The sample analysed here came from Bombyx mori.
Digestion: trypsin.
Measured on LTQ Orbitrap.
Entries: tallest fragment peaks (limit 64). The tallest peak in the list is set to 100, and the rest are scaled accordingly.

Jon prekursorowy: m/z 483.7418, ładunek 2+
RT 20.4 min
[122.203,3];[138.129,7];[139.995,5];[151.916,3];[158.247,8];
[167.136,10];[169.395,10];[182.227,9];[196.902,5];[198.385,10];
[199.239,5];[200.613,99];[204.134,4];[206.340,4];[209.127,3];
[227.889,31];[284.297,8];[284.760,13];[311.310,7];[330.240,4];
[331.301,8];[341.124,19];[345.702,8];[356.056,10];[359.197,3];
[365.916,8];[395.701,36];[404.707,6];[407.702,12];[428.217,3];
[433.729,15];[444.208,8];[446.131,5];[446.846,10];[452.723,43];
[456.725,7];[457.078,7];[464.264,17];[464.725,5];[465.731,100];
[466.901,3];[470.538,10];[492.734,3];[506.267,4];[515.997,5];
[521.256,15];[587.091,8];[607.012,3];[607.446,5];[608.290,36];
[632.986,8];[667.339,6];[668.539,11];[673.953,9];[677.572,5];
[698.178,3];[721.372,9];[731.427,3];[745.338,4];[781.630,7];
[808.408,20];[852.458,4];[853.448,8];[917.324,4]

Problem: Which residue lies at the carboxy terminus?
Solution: K = lysine.

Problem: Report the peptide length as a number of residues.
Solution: 10 amino acid residues.

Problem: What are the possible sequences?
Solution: GTSLSSTQ[Deamidated]GK - fairly confident, 95%

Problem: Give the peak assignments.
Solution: y2 at 204.134 | b4 at 359.197 | y8-H2O^2+ at 395.701 | y8^2+ at 404.707 | b5-H2O at 428.217 | y5 at 521.256 | y6 at 608.290 | y7 at 721.372 | b8-H2O at 745.338 | y8 at 808.408

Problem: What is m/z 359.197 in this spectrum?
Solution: m/z 359.197: b4, the first 4 residues (GTSL), charge 1+.

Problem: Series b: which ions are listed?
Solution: b4.

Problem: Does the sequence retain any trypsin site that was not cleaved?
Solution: No site was missed.

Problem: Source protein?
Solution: Apolipophorins (A0A8R2AHC4), residues 1900 to 1909 (not unique: other genes encoding it, 2).